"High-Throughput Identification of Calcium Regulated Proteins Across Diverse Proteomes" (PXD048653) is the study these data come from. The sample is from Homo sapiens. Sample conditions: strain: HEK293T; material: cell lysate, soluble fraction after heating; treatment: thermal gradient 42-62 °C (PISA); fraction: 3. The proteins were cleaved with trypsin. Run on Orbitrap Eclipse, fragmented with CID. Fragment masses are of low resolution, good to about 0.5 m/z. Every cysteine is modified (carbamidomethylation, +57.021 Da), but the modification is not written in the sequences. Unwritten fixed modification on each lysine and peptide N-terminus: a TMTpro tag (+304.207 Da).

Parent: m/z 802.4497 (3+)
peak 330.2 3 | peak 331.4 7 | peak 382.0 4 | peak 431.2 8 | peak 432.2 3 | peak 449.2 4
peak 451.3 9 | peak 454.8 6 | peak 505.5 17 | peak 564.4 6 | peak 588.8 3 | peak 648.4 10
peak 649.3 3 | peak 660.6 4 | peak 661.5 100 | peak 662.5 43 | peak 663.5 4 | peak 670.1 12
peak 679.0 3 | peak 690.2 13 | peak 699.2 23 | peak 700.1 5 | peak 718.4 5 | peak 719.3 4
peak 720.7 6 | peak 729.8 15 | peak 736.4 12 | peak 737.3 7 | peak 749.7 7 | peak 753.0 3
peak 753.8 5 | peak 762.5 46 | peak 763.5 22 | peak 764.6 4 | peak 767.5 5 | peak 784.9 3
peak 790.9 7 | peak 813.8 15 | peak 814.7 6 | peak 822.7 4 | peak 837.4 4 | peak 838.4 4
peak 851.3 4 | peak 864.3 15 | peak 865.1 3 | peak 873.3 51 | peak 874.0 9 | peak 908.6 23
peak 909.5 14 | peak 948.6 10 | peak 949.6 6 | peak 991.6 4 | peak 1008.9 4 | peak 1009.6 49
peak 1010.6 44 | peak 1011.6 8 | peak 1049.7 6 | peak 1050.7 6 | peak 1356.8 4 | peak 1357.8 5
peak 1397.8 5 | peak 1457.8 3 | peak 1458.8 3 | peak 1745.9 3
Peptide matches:
- SANAFLTPSYTWTPLK - 0.99
PTMs: only the fixed ones
Formula: C101[13C]14H175N21[15N]4O30
Theoretical neutral mass: 2404.3288 Da
Explained intensity: 72%
Bonds covered: 9 of 15
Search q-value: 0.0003
Protein's organism: Homo sapiens
Order not shown by the fragments: S1-A4, F5-L6, P8-Y10
Ions assigned: 451.3 = y(1) | 564.4 = y(2) | 661.5 = y(3) | 331.4 = y(3)++ | 762.5 = y(4) | 382.0 = y(4)++ | 948.6 = y(5) | 1049.7 = y(6) | 699.2 = y(9)++ | 749.7 = y(10)++ | 648.4 = b(4) | 908.6 = b(6) | 1009.6 = b(7) | 505.5 = b(7)++ | 1356.8 = b(10) | 679.0 = b(10)++ | 1457.8 = b(11) | 729.8 = b(11)++ | 873.3 = b(13)++ | 991.6 = b(7)-H2O | 670.1 = b(10)-H2O++ | 864.3 = b(13)-H2O++ | 767.5 = a(5) | 690.2 = y(9)-H2O++ or y(9)-NH3++ | 813.8 = b(12)-H2O++ or b(12)-NH3++ | 649.3 = b(4) 13C | 662.5 = y(3) 13C | 763.5 = y(4) 13C | 909.5 = b(6) 13C | 949.6 = y(5) 13C